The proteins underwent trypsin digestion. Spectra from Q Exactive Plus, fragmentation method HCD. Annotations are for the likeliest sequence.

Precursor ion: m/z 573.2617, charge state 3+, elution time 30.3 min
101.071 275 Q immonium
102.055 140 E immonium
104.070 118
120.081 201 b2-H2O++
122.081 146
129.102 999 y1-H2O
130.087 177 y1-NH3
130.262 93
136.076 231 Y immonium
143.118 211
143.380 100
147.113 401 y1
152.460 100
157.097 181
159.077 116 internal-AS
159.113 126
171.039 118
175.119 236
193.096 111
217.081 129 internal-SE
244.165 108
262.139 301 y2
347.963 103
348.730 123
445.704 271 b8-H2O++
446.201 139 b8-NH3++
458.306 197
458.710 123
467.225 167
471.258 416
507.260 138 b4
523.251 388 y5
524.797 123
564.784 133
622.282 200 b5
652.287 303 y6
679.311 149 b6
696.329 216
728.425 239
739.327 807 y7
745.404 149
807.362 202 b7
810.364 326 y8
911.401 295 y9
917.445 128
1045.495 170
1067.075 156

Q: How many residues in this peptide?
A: Residue count: 16.

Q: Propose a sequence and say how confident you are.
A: KQSYDGQTASEGGFDK
Match probability: 99%

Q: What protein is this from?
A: 23 kDa subunit of oxygen evolving system of photosystem II (AXG93_509s1060, A0A176W9F6), residues 311 to 326; it is shared, with other genes numbering 1.

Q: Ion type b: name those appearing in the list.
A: b4, b5, b6 and b7.

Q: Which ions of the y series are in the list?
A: y1, y2, y5, y6, y7, y8 and y9.